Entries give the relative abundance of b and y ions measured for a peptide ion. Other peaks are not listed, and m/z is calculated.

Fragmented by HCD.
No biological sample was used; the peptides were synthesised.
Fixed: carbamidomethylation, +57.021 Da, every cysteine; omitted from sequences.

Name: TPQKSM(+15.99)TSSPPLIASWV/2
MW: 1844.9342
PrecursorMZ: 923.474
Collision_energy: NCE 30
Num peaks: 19
199.108 24 b2
304.166 97 y2
391.198 20 y3
455.261 23 b4
531.250 20 b10^2
636.319 49 b12^2
689.329 38 b6
692.861 47 b13^2
728.379 24 b14^2
771.895 16 b15^2
790.376 27 b7
877.408 29 b8
882.508 80 y8
964.440 100 b9
1158.546 14 b11
1271.630 58 b12
1384.714 25 b13
1455.751 20 b14
1542.783 19 b15

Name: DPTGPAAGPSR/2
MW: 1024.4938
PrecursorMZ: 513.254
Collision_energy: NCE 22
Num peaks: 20
175.119 2 y1
213.087 21 b2
314.135 46 b3
328.180 30 y7^2
356.690 9 y8^2
359.204 8 y3
371.156 41 b4
407.214 48 y9^2
416.225 54 y4
455.741 33 y10^2
468.209 3 b5
487.262 21 y5
539.246 11 b6
558.299 6 y6
610.283 29 b7
655.352 100 y7
667.305 4 b8
712.374 79 y8
813.421 30 y9
851.389 2 b10

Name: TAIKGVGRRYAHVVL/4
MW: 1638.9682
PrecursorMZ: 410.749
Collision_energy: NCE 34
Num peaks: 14
132.102 34 y1
173.092 21 b2
231.170 7 y2
286.176 2 b3
392.245 1 b8^2
437.586 50 b12^3
470.609 3 b13^3
471.293 1 b5
587.346 8 b11^2
613.859 5 y11^2
655.876 100 b12^2
677.907 5 y12^2
705.410 6 b13^2
1173.685 1 b11

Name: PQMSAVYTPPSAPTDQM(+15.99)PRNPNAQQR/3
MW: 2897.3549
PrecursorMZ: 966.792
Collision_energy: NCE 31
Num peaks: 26
175.119 9 y1
226.119 95 b2
357.159 29 b3
444.191 13 b4
515.228 26 b5
540.786 3 y9^2
614.297 22 b6
614.304 22 y10^2
678.333 25 y11^2
713.369 9 y6
777.360 11 b7
827.412 8 y7
834.897 4 y14^2
870.416 2 y15^2
878.408 9 b8
913.932 3 y16^2
962.458 9 y17^2
1010.984 100 y18^2
1061.508 29 y19^2
1080.566 2 y9
1143.040 35 y20^2
1192.574 14 y21^2
1228.093 6 y22^2
1271.609 10 y23^2
1337.129 16 y24^2
1355.660 3 y11